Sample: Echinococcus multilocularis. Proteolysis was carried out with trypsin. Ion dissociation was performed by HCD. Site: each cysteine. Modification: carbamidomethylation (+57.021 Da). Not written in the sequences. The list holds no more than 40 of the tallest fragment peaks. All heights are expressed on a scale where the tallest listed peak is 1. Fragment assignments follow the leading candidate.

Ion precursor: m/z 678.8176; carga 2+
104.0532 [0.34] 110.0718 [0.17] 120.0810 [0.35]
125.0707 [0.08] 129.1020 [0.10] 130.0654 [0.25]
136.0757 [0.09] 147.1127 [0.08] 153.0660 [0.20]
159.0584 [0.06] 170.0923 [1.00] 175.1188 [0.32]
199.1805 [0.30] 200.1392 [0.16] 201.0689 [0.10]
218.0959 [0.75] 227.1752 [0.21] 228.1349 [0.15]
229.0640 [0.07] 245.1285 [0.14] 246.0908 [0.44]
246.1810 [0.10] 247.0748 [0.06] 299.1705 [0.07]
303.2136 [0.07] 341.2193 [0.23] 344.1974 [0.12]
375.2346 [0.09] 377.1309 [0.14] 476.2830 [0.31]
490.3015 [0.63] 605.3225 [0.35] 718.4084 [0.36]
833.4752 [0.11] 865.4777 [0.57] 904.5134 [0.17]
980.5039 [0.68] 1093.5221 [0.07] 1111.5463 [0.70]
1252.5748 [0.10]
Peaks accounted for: 175.1188 [y1 +R]; 375.2346 [y3 +SL]; 476.2830 [y4 +T]; 605.3225 [y5 +E]; 718.4084 [y6 +L]; 865.4777 [y7 +F]; 980.5039 [y8 +D]; 1111.5463 [y9 +M]; 246.0908 [b2 +NM]; 377.1309 [b3 +M]; 229.0640 [b2-NH3]; 218.0959 [a2]; 247.0748 [int. MD]; 104.0532 [immonium M]; 120.0810 [immonium F]
Likeliest peptide: NMMDFLETSLR (99%)
Chemical formula: C57H93N15O19S2
Calculated monoisotopic mass: 1355.6214 Da
Precursor error: -0.5 ppm
Intensity explained: 54%
Bond coverage: 8 of 10
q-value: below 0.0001
Protein: Coatomer subunit gamma (EmuJ_000129600, A0A087VZ69)
Species: Echinococcus multilocularis
Order not fixed by the main ion series: N1-M2, S9-L10
Likely co-fragmented peptide: LLNLAETIPFVK (2+, m/z 679.41): 147.1127 [y1]; 227.1752 [b2]; 246.1810 [y2]; 341.2193 [b3]; 490.3015 [y4]; 833.4752 [y7]; 904.5134 [y8]